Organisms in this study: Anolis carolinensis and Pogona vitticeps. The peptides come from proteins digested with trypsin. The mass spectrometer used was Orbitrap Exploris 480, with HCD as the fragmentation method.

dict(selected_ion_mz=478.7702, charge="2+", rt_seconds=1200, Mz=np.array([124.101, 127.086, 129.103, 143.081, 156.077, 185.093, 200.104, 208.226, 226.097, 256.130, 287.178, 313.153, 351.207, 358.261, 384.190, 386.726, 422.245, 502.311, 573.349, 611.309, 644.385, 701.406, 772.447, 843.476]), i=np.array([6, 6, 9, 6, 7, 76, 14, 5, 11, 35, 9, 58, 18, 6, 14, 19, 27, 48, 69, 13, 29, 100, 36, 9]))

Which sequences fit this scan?
  [Acetyl]-AAAGAAGAARK | 0.99

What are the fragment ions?
y8: 701.406
b2: 185.093
y6: 573.349
b4: 313.153
y5: 502.311
y9: 772.447
b3: 256.130
y7: 644.385
y10(2+): 422.245
y9(2+): 386.726
y8(2+): 351.207
AAG internal: 200.104
b5: 384.190
y10: 843.476
y1-H2O: 129.103
y6(2+): 287.178
AA internal: 143.081

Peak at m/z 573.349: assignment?
mz=573.349; ion=y6; description=the last 6 residues (AGAARK), charge 1+

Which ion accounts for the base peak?
The signal at m/z 701.406 is annotated y8: the last 8 residues (GAAGAARK), charge 1+.